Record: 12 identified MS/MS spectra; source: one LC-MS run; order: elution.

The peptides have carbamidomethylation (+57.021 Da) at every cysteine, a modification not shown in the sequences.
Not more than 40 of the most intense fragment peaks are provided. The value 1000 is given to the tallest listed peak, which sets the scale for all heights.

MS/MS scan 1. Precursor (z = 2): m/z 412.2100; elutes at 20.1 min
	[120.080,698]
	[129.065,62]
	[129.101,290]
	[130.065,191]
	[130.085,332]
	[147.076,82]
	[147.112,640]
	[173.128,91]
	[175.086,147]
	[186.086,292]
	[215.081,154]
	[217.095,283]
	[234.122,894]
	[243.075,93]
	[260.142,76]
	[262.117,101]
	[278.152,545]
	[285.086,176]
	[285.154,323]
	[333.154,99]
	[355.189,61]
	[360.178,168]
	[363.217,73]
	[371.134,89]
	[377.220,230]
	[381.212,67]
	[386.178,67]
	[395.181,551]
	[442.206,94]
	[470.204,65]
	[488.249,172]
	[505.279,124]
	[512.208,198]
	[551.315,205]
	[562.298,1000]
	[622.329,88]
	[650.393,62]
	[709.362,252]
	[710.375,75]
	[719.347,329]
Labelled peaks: {"120.080": "immonium F", "129.101": "y1-18", "130.085": "y1-17", "147.112": "y1", "186.086": "GQ internal", "234.122": "a2", "260.142": "y2-18", "262.117": "b2", "278.152": "y2", "285.154": "GQV internal", "333.154": "FGQ internal", "355.189": "y6^2+", "377.220": "y3", "488.249": "y4-17", "505.279": "y4", "562.298": "y5", "709.362": "y6"}
Ranking:
1. NFGQVMK, probability 99%
Chemical formula: C36H58N10O10S
Measured neutral mass: 822.405 Da
Stretches of unproven order: none

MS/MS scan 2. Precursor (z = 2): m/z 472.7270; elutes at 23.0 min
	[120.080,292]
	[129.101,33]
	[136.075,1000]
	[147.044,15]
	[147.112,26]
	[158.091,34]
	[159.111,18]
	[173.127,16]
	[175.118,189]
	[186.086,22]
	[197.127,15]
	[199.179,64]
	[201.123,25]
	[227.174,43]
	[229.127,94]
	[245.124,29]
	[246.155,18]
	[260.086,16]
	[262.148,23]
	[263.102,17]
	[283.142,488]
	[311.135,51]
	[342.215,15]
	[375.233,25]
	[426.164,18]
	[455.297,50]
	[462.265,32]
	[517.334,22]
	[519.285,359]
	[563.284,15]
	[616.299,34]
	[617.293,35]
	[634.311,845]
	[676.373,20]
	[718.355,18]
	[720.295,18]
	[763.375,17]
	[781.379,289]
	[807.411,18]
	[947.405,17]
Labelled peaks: {"120.080": "immonium F", "136.075": "immonium Y", "158.091": "y1-17", "173.127": "SL-28 internal", "175.118": "y1", "201.123": "SL internal", "245.124": "y2-17", "260.086": "DGS internal", "262.148": "y2", "263.102": "FD internal", "283.142": "a2", "311.135": "b2", "375.233": "y3", "426.164": "b3", "462.265": "y4", "519.285": "y5", "616.299": "y6-18", "634.311": "y6", "763.375": "y7-18", "781.379": "y7"}
Ranking:
1. YFDGSLSR, probability 99%
Chemical formula: C42H61N11O14
Measured neutral mass: 943.439 Da
Stretches of unproven order: none

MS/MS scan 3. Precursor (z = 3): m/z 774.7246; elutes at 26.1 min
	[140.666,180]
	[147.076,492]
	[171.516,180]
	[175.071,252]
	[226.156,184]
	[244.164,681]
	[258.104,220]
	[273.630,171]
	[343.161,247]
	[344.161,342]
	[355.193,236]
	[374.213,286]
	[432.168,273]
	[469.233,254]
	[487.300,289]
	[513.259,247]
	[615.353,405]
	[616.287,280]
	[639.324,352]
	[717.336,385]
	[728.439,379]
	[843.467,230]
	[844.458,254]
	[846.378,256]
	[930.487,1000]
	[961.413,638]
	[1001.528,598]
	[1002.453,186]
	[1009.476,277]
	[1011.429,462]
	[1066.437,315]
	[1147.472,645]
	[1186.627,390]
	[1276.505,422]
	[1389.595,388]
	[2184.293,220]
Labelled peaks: {"374.213": "b3", "469.233": "b9^2+", "487.300": "y4", "615.353": "y5", "639.324": "b5", "728.439": "y6", "843.467": "y7", "930.487": "y8", "1001.528": "y9", "1186.627": "y11"}
Ranking:
1. IM[+15.9949]IHQPSGGAQGQASDIQIQAR, probability 90%
Chemical formula: C96H160N32O33S
Measured neutral mass: 2321.152 Da
Stretches of unproven order: I1-I3, H4-Q5, P6-G9, A10-Q11, G12-Q13, I19-R22

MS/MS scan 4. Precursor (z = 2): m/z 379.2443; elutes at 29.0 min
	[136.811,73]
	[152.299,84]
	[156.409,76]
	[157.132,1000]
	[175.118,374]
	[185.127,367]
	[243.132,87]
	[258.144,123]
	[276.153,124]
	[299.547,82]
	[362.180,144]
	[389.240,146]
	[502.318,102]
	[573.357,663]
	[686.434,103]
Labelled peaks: {"157.132": "a2", "185.127": "b2", "243.132": "LE internal", "258.144": "y2-18", "276.153": "y2", "389.240": "y3", "502.318": "y4", "573.357": "y5", "686.434": "y6"}
Ranking:
1. ALALLEK, probability 98%
Chemical formula: C35H64N8O10
Measured neutral mass: 756.474 Da
Stretches of unproven order: E6-K7

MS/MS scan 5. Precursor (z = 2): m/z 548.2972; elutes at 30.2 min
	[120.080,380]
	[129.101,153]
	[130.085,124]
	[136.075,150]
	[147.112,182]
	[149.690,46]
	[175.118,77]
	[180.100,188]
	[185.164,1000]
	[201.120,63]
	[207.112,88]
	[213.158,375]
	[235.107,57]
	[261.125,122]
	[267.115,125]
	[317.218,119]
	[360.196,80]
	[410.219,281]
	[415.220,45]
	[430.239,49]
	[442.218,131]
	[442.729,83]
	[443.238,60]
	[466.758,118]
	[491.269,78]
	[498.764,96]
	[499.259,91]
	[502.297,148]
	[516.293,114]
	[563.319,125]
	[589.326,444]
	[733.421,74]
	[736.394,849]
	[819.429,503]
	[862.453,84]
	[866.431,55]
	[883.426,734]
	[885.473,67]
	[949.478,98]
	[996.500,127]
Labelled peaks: {"120.080": "immonium F", "129.101": "y1-18", "130.085": "y1-17", "147.112": "y1", "185.164": "a2", "207.112": "FS-28 internal", "213.158": "b2", "235.107": "FS internal", "261.125": "LM[+15.9949] internal", "317.218": "y3", "360.196": "b3", "410.219": "y8-64^2+", "442.218": "y8^2+", "466.758": "y9-64^2+", "498.764": "y9^2+", "502.297": "y5", "516.293": "precursor-64^2+", "589.326": "y6", "736.394": "y7", "819.429": "y8-64", "883.426": "y8", "885.473": "b9-64", "949.478": "b9", "996.500": "y9"}
Ranking:
1. VLM[+15.9949]FSGQGLK, probability 99%
Chemical formula: C49H82N12O14S
Measured neutral mass: 1094.580 Da
Stretches of unproven order: G6-Q7, G8-L9

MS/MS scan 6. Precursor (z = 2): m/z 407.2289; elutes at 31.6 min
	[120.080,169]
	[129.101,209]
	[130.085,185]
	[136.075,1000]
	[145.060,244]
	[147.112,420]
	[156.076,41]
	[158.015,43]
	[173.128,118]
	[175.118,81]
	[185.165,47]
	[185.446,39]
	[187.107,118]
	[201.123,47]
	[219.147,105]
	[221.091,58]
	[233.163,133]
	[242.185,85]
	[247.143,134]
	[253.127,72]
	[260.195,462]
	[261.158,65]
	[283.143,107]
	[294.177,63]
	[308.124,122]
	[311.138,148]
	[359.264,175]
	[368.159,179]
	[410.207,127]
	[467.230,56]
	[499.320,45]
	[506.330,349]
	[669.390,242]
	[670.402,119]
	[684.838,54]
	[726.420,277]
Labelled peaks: {"120.080": "immonium F", "129.101": "y1-18", "130.085": "y1-17", "136.075": "immonium Y", "145.060": "b2", "147.112": "y1", "219.147": "FV-28 internal", "221.091": "GY internal", "242.185": "y2-18", "247.143": "FV internal", "260.195": "y2", "283.143": "YF-28 internal", "308.124": "b3", "311.138": "YF internal", "359.264": "y3", "368.159": "GYF internal", "410.207": "YFV internal", "506.330": "y4", "669.390": "y5", "726.420": "y6"}
Ranking:
1. SGYFVLK, probability 99%
Chemical formula: C40H60N8O10
Measured neutral mass: 812.443 Da
Stretches of unproven order: none

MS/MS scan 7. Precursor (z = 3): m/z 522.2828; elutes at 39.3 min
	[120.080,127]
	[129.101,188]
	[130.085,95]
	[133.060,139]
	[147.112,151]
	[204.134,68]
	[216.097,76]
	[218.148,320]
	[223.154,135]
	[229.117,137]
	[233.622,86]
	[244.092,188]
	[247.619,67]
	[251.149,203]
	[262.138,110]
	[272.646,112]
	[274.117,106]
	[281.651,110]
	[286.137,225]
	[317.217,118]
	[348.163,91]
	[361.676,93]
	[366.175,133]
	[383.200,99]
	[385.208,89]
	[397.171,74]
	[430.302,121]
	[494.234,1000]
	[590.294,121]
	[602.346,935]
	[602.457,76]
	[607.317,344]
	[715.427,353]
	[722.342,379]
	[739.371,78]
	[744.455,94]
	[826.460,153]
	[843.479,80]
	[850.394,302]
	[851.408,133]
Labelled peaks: {"129.101": "y1-18", "130.085": "y1-17", "147.112": "y1", "216.097": "DQ-28 internal", "218.148": "y2", "223.154": "a2", "229.117": "ID internal", "244.092": "DQ internal", "247.619": "b4^2+", "251.149": "b2", "286.137": "LGD internal", "317.217": "y3", "348.163": "b3-18", "361.676": "b6^2+", "366.175": "b3", "385.208": "GDLV internal", "430.302": "y4", "494.234": "b4", "590.294": "b5-17", "602.346": "y6", "607.317": "b5", "715.427": "y7", "722.342": "b6", "826.460": "y8-17", "843.479": "y8", "850.394": "b7"}
Ranking:
1. HIDQLDQLGDLVAK, probability 99%
Chemical formula: C68H113N19O23
Measured neutral mass: 1563.827 Da
Stretches of unproven order: H1-I2, G9-D10

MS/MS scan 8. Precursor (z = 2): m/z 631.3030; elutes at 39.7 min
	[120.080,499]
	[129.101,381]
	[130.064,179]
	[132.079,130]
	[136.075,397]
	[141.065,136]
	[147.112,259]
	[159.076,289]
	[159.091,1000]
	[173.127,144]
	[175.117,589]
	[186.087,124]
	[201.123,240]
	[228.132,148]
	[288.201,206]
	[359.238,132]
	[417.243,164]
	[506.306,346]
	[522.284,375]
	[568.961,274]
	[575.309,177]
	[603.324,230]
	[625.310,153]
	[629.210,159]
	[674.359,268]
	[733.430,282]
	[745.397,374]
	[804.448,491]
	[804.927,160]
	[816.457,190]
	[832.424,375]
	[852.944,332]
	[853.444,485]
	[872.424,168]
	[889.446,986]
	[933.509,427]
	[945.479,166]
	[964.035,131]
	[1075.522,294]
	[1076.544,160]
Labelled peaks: {"159.076": "a2", "159.091": "immonium W", "175.117": "y1", "288.201": "y2", "417.243": "y3", "603.324": "y4", "674.359": "y5", "745.397": "y6", "832.424": "y7", "872.424": "y8-17", "889.446": "y8", "1075.522": "y9"}
Ranking:
1. GEWGSAAWELR, probability 99%
Chemical formula: C57H80N16O17
Measured neutral mass: 1260.591 Da
Stretches of unproven order: G1-E2

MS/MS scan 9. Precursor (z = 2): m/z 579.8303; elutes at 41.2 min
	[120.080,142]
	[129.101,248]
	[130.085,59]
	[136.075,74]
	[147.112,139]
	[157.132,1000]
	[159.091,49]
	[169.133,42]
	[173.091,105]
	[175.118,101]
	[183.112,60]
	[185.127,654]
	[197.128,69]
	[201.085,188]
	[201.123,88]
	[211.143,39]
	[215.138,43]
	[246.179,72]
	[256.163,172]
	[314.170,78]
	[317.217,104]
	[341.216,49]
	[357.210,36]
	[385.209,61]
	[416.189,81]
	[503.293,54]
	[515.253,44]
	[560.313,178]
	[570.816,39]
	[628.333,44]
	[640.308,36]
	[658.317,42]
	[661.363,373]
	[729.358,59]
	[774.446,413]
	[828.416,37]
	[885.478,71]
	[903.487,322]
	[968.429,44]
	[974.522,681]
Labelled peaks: {"129.101": "y1-18", "130.085": "y1-17", "147.112": "y1", "157.132": "a2", "159.091": "immonium W", "173.091": "AE-28 internal", "185.127": "b2", "197.128": "LT-18 internal", "201.085": "AE internal", "215.138": "LT internal", "246.179": "y2", "256.163": "b3", "314.170": "LAE internal", "317.217": "y3", "357.210": "a4", "385.209": "b4", "416.189": "TGWA internal", "503.293": "y4", "560.313": "y5", "570.816": "precursor-18^2+", "661.363": "y6", "774.446": "y7", "885.478": "y8-18", "903.487": "y8", "974.522": "y9"}
Ranking:
1. ALAELTGWAVK, probability 99%
Chemical formula: C54H87N13O15
Measured neutral mass: 1157.646 Da
Stretches of unproven order: A1-L2

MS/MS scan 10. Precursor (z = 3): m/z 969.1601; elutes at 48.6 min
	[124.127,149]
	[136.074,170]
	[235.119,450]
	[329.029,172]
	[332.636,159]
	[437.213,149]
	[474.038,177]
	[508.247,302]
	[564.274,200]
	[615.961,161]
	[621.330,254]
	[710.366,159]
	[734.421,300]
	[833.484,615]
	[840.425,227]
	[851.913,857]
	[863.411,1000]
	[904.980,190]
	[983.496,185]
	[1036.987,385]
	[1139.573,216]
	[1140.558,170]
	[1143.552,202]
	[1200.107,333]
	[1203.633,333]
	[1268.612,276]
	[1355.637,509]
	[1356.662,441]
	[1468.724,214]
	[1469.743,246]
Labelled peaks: {"136.074": "immonium Y", "235.119": "PH internal", "437.213": "b4", "508.247": "b5", "564.274": "PHLSE internal", "621.330": "b6", "710.366": "b14-18^2+", "734.421": "b7", "833.484": "b8", "851.913": "y14^2+", "863.411": "y7", "1036.987": "y18^2+", "1139.573": "y9", "1203.633": "b12", "1268.612": "y10", "1355.637": "y11", "1468.724": "y12"}
Ranking:
1. EGIHALLVPSADPHLSEYLPGYWQGR, probability 90%
Chemical formula: C134H197N35O38
Measured neutral mass: 2904.458 Da
Stretches of unproven order: E1-H4, P9-D12, P13-H14, Y18-L19, P20-R26

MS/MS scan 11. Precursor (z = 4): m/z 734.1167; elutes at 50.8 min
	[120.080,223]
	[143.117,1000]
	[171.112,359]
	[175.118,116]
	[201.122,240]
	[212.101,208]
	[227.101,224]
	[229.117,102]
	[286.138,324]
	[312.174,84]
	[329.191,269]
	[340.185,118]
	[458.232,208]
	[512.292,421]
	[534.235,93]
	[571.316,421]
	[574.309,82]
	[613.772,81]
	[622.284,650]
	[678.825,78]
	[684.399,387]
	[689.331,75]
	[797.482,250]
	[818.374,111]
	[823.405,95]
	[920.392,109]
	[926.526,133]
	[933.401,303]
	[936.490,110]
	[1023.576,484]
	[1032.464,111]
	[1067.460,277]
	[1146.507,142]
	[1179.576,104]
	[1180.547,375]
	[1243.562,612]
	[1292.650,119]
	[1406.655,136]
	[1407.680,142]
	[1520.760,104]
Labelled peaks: {"120.080": "immonium F", "143.117": "a2", "171.112": "b2", "175.118": "y1", "201.122": "LD-28 internal", "212.101": "PN internal", "229.117": "LD internal", "286.138": "b3", "312.174": "y2", "340.185": "ELP internal", "574.309": "y4", "613.772": "y10-17^2+", "622.284": "y10^2+", "678.825": "y11^2+", "689.331": "y5", "818.374": "y6", "933.401": "y7", "1032.464": "y8", "1146.507": "y9", "1243.562": "y10"}
Ranking:
1. GLDIDQLPHVVNFELPNVDEDYVHR, probability 99%
Chemical formula: C131H197N35O42
Measured neutral mass: 2932.438 Da
Stretches of unproven order: G1-L2, I4-E14, Y22-V23
Another precursor seems to contribute: FLKEDFGDDLPEIILEPGR, charge 3, m/z 735.05; its peaks: y3 329.191, y4 458.232, y5 571.316, y6 684.399, y7 797.482, y8 926.526, y9 1023.576, b9 1067.460, b10 1180.547

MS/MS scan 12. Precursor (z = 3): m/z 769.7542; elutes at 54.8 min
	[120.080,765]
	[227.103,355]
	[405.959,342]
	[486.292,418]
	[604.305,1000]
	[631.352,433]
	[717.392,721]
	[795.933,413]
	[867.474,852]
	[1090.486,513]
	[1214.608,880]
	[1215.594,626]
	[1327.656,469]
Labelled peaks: {"604.305": "b5", "631.352": "y6", "717.392": "b6", "795.933": "y15^2+", "867.474": "y8", "1214.608": "b11"}
Ranking:
1. [-17.0265]-QLIEHLPDGLDILVHNAGITR, probability 90%
Chemical formula: C103H167N29O31
Measured neutral mass: 2306.241 Da
Stretches of unproven order: Q1-H5, P7-D11, V14-H15, N16-R21

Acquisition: Protein cleavage by trypsin. The measurements used Orbitrap Exploris 480 as the mass spectrometer and HCD for fragmentation.